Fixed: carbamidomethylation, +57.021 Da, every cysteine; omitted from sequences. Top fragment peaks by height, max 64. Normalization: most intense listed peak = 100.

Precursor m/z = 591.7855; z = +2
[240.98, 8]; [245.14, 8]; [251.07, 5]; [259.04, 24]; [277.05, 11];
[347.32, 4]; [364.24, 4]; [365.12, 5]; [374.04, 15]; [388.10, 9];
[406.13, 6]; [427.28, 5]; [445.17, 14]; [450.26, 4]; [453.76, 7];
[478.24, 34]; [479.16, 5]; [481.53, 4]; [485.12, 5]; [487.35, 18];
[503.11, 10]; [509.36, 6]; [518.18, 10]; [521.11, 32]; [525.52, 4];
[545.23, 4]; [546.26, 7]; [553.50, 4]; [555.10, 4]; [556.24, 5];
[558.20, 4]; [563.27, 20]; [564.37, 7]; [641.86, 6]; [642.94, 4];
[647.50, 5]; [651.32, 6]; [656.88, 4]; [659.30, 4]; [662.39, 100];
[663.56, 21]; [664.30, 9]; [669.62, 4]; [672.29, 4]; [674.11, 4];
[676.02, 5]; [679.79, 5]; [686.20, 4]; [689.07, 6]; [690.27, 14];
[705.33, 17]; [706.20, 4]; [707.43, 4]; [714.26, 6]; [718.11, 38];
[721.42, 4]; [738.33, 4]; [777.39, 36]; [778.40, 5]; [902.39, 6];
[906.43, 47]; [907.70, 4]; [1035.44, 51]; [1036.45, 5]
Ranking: {"HLNILADEEE": "99%"}
Modifications: none
Calculated mass: 1181.5564 Da
Bond coverage: 7 of 9
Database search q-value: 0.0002
From protein: Hsp90 co-chaperone Cdc37 (cdc37, O94740)
Taxon: Schizosaccharomyces pombe
Observed mass: 1181.556 Da
Order not shown by the fragments: H1-L2, L5-A6
Ion assignments:
662.39  b6
1035.44  b9
906.43  b8
777.39  b7
478.24  b4
521.11  y4
259.04  y2-H2O
663.56  b6 isotope
705.33  y6
277.05  y2
518.18  b9++
503.11  y4-H2O
388.10  y3-H2O
406.13  y3
365.12  b3
251.07  b2
479.16  b4 isotope
1036.45  b9 isotope
778.40  b7 isotope
706.20  y6 isotope
450.26  a4

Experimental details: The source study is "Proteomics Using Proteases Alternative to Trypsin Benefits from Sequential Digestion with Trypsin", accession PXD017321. Material from Schizosaccharomyces pombe OY26 was analysed. The sample: strain: oy26; material: whole cell lysate; extract: in-gel digest with GluC. The protease here was Glu-C. Instrument used: LTQ Orbitrap Elite. Fragmentation used: CID. Fragment m/z values are accurate only to about 0.5.